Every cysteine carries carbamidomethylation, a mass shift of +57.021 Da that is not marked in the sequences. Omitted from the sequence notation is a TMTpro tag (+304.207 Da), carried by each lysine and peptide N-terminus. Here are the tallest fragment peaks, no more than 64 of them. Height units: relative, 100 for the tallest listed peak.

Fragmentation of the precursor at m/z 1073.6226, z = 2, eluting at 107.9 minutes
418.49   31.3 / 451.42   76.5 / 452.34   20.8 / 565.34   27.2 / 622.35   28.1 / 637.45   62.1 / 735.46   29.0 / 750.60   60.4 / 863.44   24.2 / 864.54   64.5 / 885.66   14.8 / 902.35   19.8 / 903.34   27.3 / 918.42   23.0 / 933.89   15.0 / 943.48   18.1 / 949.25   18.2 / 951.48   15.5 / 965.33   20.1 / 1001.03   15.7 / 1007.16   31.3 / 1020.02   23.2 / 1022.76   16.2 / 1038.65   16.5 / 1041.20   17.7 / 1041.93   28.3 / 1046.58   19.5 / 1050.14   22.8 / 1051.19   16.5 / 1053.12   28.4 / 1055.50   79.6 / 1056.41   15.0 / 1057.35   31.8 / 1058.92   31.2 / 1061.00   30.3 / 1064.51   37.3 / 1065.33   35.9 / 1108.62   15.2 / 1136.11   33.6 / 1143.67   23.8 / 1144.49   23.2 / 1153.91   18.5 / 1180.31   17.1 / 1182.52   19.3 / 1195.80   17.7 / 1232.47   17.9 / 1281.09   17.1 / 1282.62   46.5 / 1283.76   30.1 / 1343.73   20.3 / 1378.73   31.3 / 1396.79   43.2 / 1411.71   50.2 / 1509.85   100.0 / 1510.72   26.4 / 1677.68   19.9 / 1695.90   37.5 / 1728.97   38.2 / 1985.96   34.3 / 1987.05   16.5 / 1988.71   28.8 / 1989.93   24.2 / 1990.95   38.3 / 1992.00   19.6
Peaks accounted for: 418.49: b1; 451.42: y1; 452.34: y1 M+1; 565.34: b2; 622.35: b3; 637.45: y2; 735.46: b4; 750.60: y3; 863.44: y4; 864.54: b5; 951.48: b6; 1038.65: b7; 1064.51: prec-H2O++; 1108.62: y7; 1182.52: b9; 1195.80: y8; 1282.62: y9; 1378.73: b11-H2O; 1396.79: b11; 1411.71: y10; 1509.85: b12; 1510.72: b12 M+1; 1695.90: b13; 1728.97: y13
Sequence: LFGIESSSGTILWK (99%)
Modifications: only the fixed ones
Molecular formula: C88[13C]14H162N18[15N]4O27
Calculated mass: 2145.2331 Da
Protein match: ER membrane protein complex subunit 1 (EMC1, Q8N766)
Protein positions: 545-558
Order not shown by the fragments: S8-G9

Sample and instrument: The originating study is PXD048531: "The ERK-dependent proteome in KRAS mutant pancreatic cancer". This one is from Homo sapiens. Urea lysis, reduction/alkylation, LysC/trypsin digestion, TMTpro 16-plex labelling, high-pH RP fractionation (24 proteome fractions; Fe-NTA then TiO2 phosphoenrichment), nanoLC C18 120 min on Orbitrap Fusion Lumos, SPS-MS3 for proteome, HCD MS2 for phosphoproteome. Sample details: material: cultured cells; health: pancreatic ductal adenocarcinoma (KRAS mutant); extract: total peptides (global proteome); multiplexed conditions: SCH772984 1 uM vs vehicle (DMSO), 1 h and 24 h; fraction: 8. The proteins underwent trypsin digestion. Instrument = Orbitrap Fusion Lumos; fragmentation = CID. Fragment m/z values are accurate only to about 0.5.